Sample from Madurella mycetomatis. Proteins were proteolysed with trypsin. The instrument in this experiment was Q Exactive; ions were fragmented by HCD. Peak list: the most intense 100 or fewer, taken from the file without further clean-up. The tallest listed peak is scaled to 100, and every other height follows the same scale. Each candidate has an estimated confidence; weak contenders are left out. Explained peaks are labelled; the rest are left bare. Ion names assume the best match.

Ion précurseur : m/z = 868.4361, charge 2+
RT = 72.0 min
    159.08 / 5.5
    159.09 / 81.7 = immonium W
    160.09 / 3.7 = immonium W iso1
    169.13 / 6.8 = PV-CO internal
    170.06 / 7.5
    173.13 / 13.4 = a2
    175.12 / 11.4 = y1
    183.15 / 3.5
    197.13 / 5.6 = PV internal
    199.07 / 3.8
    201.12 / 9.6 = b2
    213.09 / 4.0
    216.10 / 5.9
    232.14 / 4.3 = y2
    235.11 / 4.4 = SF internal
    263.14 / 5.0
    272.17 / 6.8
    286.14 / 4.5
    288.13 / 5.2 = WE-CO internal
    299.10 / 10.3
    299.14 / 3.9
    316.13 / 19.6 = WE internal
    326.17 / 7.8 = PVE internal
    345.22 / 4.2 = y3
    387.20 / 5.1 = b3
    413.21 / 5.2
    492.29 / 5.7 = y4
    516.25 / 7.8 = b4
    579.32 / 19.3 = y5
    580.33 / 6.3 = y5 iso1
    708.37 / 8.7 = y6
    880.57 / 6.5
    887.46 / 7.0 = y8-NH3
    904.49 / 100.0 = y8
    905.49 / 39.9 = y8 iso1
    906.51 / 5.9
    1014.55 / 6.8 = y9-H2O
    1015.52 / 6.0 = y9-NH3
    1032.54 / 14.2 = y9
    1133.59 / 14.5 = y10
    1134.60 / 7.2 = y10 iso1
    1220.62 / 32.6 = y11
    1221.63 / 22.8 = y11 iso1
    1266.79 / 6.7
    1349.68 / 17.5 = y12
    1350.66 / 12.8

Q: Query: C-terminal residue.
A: Arginine [R].

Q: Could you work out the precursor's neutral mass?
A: 1734.858 Da, obtained as 2 × (m/z − 1.00728).

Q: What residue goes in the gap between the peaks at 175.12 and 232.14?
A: Peak-to-peak difference 57.02; matches glycine (G), residue mass 57.02.

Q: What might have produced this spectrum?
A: SLWESTQPVESFLGR [very high]

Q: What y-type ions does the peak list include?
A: y1, y2, y3, y4, y5, y6, y8, y9, y10, y11 and y12.

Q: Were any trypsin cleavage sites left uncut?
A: Zero.

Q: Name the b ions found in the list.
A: b2, b3 and b4.

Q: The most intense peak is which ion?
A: m/z 904.49, ion y8, the last 8 residues (PVESFLGR), charge 1+.